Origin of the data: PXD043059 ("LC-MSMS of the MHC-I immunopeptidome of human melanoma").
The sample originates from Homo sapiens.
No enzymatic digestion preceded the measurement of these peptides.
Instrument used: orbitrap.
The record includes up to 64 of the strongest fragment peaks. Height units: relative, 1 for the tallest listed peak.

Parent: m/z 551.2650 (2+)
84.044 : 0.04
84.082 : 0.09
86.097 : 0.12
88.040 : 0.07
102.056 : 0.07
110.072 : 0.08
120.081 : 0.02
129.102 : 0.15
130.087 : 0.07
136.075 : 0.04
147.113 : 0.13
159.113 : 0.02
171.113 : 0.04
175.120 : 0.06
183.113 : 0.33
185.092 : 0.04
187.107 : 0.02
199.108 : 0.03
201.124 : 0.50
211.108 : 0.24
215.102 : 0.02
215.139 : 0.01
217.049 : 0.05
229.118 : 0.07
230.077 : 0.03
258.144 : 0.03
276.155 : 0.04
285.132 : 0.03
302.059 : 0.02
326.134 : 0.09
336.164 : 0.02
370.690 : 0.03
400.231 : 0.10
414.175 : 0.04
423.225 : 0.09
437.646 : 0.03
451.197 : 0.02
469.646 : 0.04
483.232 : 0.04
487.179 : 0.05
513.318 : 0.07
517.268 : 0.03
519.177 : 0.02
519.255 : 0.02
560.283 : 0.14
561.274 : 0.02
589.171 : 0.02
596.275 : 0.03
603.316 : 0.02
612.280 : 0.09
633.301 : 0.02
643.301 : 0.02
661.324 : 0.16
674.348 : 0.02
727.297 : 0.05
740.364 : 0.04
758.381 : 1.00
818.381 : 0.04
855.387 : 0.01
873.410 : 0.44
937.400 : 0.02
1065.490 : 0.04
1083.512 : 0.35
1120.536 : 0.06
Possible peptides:
1. EVDPTHFEK (99%)
Modified residues: none | Elemental formula: C49H72N12O17 | Matched intensity: 69% | Cleavages seen: 7 of 8 | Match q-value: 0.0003 | From protein: Tyrosine-protein kinase JAK1 (JAK1, P23458) | Residues the ladder does not order: E1-V2
What each peak is: 147.113 = y1 | 276.155 = y2 | 423.225 = y3 | 560.283 = y4 | 661.324 = y5 | 758.381 = y6 | 873.410 = y7 | 229.118 = b2 | 129.102 = y1-H2O | 130.087 = y1-NH3 | 258.144 = y2-H2O | 740.364 = y6-H2O | 370.690 = y6-H2O++ | 211.108 = b2-H2O | 326.134 = b3-H2O | 937.400 = b8-H2O | 102.056 = a1 | 201.124 = a2 | 171.113 = int(PT-CO) | 187.107 = int(VD-CO) | 199.108 = int(PT) | 215.102 = int(VD) | 285.132 = int(HF) | 336.164 = int(PTH) | 414.175 = int(HFE) | 483.232 = int(PTHF) | 612.280 = int(PTHFE) | 84.044 = immonium E-H2O | 84.082 = immonium K-NH3 | 88.040 = immonium D | 110.072 = immonium H | 120.081 = immonium F